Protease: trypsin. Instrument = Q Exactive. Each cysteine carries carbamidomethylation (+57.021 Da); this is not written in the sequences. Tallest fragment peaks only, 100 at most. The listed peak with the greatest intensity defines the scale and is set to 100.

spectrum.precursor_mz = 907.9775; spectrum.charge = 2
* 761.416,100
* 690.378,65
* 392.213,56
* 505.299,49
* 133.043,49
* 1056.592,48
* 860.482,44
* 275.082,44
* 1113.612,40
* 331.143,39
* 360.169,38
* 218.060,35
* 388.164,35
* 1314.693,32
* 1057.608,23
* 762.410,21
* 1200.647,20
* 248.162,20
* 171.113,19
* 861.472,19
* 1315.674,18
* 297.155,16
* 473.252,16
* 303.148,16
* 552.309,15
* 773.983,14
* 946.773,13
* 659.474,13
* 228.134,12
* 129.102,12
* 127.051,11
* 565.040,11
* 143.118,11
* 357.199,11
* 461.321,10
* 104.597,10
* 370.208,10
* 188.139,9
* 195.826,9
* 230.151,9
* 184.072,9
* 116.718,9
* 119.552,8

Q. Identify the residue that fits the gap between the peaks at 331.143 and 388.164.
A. The spacing of 57.021 matches glycine (G), whose residue mass is 57.021.

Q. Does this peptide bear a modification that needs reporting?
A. No modification to report.

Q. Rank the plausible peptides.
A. IGCGINSGPVVAGQIGSTK (99%)

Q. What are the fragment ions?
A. {"y8": 761.416, "y7": 690.378, "y4": 392.213, "y5": 505.299, "imm. C(cam)": 133.043, "y11": 1056.592, "y9": 860.482, "int GCG": 275.082, "y12": 1113.612, "b3": 331.143, "a4": 360.169, "int GC": 218.060, "b4": 388.164, "y14": 1314.693, "y13": 1200.647, "y2": 248.162, "b2": 171.113, "a3": 303.148, "int PVVAGQ": 552.309, "int IN": 228.134, "y1-H2O": 129.102, "a2": 143.118, "int AGQI": 370.208, "y2-H2O": 230.151}

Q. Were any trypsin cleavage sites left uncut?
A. Count: 0.

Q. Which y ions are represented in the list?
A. y2, y4, y5, y7, y8, y9, y11, y12, y13 and y14.

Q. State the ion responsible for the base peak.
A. m/z 761.416 is assigned as y8, that is, the last 8 residues (AGQIGSTK), charge 1+.